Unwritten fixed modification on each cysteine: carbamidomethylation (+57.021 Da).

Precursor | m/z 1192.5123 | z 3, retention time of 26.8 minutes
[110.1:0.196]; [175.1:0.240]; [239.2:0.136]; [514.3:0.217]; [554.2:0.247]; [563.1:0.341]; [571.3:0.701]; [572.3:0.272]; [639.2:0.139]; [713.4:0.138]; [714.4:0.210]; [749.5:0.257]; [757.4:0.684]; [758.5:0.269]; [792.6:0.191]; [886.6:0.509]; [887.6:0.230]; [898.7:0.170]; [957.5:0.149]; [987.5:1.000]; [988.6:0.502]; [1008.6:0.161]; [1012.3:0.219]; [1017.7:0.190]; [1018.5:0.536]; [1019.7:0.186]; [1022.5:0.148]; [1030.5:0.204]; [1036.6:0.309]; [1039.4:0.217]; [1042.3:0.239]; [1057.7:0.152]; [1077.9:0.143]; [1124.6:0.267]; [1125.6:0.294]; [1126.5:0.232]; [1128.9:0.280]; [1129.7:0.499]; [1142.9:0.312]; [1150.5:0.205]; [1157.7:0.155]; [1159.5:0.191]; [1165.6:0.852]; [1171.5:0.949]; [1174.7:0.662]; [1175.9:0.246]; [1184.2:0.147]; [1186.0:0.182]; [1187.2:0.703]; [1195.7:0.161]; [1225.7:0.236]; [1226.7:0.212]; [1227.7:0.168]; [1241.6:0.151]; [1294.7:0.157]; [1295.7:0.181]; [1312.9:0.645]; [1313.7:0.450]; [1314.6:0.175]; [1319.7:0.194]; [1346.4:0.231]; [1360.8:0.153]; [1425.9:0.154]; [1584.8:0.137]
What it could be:
#1 ETDDSNEM(+15.99)RPQGPSTQSDSALSTHTEGEGPQNR via the M+1 peak	80%
Observed mass: 3574.515 Da (M+1 peak)
What each peak is:
* 110.1 = Imm-H
* 175.1 = y1
* 514.3 = y4
* 563.1 = y10 2+
* 571.3 = y5
* 572.3 = y5 M+1
* 713.4 = y13 2+
* 757.4 = y7
* 758.5 = y7 M+1
* 792.6 = y15 2+
* 886.6 = y8 or b16-H2O 2+
* 957.5 = y18 2+
* 987.5 = y9
* 988.6 = y9 M+1
* 1124.6 = y10
* 1225.7 = y11
* 1226.7 = y11 M+1
* 1294.7 = b24 2+ or y12-H2O
* 1295.7 = y12-NH3

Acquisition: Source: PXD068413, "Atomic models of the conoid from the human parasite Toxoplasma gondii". The analysed material came from Toxoplasma gondii. Proteins were proteolysed with trypsin. Instrument: Orbitrap Eclipse. Expect fragment mass errors of up to 0.5 m/z.